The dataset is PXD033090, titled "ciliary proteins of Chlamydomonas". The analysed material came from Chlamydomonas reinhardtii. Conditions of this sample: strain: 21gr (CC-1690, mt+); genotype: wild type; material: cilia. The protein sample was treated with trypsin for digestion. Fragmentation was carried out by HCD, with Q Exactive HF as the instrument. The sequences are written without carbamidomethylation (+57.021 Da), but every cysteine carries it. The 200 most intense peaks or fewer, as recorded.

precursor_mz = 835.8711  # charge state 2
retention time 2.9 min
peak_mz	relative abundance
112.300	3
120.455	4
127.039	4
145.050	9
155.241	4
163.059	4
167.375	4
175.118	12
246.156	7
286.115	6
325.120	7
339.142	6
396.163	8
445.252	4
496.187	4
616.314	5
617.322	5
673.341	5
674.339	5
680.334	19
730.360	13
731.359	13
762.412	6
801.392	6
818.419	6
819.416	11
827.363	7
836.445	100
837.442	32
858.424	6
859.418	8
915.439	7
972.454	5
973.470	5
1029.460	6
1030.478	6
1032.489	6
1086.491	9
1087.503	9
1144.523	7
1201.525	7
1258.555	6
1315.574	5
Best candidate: AGGGGGGGGGGGGGGAGGGGGGAAAR (90%)
Modified residues: none; Explained intensity: 27%; Backbone bonds with an ion: 11 of 25; Order taken from the database: A1-G10, G22-A24
Peak labels: y1 at 175.118, y2 at 246.156, b6-H2O at 339.142, b7-H2O at 396.163, y5 at 445.252, y8 at 616.314, y9 at 673.341, y10 at 730.360, y11 at 801.392, prec-NH3 2+ at 827.363, y12 at 858.424, y13 at 915.439, y14 at 972.454, y16 at 1086.491, y16 M+1 at 1087.503